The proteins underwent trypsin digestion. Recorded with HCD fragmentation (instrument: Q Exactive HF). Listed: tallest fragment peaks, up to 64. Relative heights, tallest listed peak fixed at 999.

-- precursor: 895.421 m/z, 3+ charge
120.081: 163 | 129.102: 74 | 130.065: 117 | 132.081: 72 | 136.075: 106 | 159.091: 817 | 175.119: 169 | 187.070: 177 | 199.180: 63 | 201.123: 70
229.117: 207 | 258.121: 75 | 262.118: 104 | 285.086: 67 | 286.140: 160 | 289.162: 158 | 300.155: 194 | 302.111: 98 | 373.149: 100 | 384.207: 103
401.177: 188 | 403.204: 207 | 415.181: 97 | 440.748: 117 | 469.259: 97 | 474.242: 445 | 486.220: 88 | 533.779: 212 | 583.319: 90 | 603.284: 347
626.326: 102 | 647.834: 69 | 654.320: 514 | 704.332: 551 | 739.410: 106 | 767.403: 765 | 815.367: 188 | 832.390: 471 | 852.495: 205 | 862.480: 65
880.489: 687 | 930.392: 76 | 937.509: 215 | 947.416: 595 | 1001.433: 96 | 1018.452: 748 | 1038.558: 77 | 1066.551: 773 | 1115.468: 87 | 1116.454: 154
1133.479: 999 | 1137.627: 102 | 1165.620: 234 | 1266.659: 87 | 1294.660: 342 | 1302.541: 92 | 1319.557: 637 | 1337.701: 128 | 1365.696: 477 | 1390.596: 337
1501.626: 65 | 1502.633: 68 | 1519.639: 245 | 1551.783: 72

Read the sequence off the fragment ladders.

Taking the precursor at m/z 895.421 with its charge of 3+, we get a neutral mass of 2683.241 Da.

Reading the y ions from the C-terminus, with water plus a proton (19.018) as the start:
y1 175.119: +156.101 = R
y2 289.162: +114.043 = N
y3 403.204: +114.042 = N
y4 474.242: +71.038 = A
y5 603.284: +129.042 = E
y6 704.332: +101.048 = T
y7 832.390: +128.058 = Q
y8 947.416: +115.026 = D
y9 1018.452: +71.036 = A
y10 1133.479: +115.027 = D
y11 1319.557: +186.078 = W
y12 1390.596: +71.039 = A
y13 1519.639: +129.043 = E
Mass difference, last y ion to MH+: 1164.61 = a gap, not read here

We read the b series from the N-terminus, starting from a proton (1.007):
b(n) 401.177: +400.170 = a gap, not read here
b(n) 654.320: +253.143 = tentatively P + R, order unknown
b(n) 767.403: +113.083 = L/I
b(n) 880.489: +113.086 = L/I
b(n) 937.509: +57.020 = G
b(n) 1066.551: +129.042 = E
b(n) 1165.620: +99.069 = V
b(n) 1294.660: +129.040 = E
b(n) 1365.696: +71.036 = A
b(n) 1551.783: +186.087 = W

Putting the steps together: {400.170}{253.143}LLGEVEAWDADQTEANNR. This is not a full sequence. Any L could be I.

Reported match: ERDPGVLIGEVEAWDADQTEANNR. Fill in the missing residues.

400.170: ERD, 400.171 by calculation
253.143: PGV, 253.143 by calculation
The whole peptide comes to 2683.247 Da, against 2683.241 measured.

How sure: 98%
Fragment matches: 159.091 imm(W), 175.119 y1, 187.070 GE internal, 201.123 EV-CO internal, 229.117 EV internal, 258.121 AW internal, 286.140 GEV internal, 289.162 y2, 300.155 IGE internal, 302.111 WD internal, 373.149 AWD internal, 384.207 b7 2+, 401.177 b3, 403.204 y3, 415.181 GEVE internal, 440.748 b8 2+, 469.259 b9 2+, 474.242 y4, 533.779 b10 2+, 583.319 b11 2+, 603.284 y5, 626.326 a6, 647.834 b12 2+, 654.320 b6, 704.332 y6, 739.410 a7, 767.403 b7, 815.367 y7-NH3, 832.390 y7, 852.495 a8, 862.480 b8-H2O, 880.489 b8, 930.392 y8-NH3, 937.509 b9, 947.416 y8, 1001.433 y9-NH3, 1018.452 y9, 1038.558 a10, 1066.551 b10, 1115.468 y10-H2O, 1116.454 y10-NH3, 1133.479 y10, 1137.627 a11, 1165.620 b11, 1266.659 a12, 1294.660 b12, 1302.541 y11-NH3, 1319.557 y11, 1337.701 a13, 1365.696 b13, 1390.596 y12, 1501.626 y13-H2O, 1502.633 y13-H2O iso1, 1519.639 y13, 1551.783 b14